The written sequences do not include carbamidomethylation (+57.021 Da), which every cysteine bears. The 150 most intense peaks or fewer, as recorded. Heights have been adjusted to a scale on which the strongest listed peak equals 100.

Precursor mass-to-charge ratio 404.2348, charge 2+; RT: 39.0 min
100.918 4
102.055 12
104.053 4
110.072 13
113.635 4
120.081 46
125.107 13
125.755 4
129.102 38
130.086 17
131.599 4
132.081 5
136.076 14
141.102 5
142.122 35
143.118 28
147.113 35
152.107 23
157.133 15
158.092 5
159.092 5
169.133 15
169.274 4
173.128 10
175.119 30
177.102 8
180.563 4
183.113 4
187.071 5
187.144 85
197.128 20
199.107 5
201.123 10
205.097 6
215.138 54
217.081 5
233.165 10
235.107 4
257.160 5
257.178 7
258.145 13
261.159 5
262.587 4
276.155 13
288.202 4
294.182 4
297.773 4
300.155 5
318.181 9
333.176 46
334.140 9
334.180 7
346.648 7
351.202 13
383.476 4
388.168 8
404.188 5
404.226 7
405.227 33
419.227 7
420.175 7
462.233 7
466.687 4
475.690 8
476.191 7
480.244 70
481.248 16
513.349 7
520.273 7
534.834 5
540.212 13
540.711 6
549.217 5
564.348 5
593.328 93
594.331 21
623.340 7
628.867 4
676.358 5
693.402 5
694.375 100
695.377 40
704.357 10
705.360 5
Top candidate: LTLFGEK [98%]
Bonds covered: 6 of 6; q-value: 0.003; Observed mass: 806.455 Da; Residues whose order the peaks leave open: none
Fragment annotation: 147.113: y1, 276.155: y2, 333.176: y3, 480.244: y4, 593.328: y5, 694.375: y6, 215.138: b2, 129.102: y1-H2O, 130.086: y1-NH3, 258.145: y2-H2O, 462.233: y4-H2O, 676.358: y6-H2O, 197.128: b2-H2O, 187.144: a2, 177.102: internal FG-CO, 187.071: internal GE, 205.097: internal FG, 233.165: internal LF-CO, 261.159: internal LF, 318.181: internal LFG, 334.140: internal FGE, 419.227: internal TLFG, 102.055: immonium E, 120.081: immonium F, 334.180: y3 M+1, 481.248: y4 M+1, 594.331: y5 M+1, 695.377: y6 M+1

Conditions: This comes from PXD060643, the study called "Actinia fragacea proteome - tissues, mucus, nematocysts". Organism: Actinia fragacea. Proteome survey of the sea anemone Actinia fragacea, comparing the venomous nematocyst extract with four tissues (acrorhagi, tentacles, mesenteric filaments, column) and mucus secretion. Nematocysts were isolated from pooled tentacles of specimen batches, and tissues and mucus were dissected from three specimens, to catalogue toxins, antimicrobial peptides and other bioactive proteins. Experimental condition: extract: SDT buffer protein extract, trypsin digest. enzyme=trypsin. Instrument: Q Exactive HF.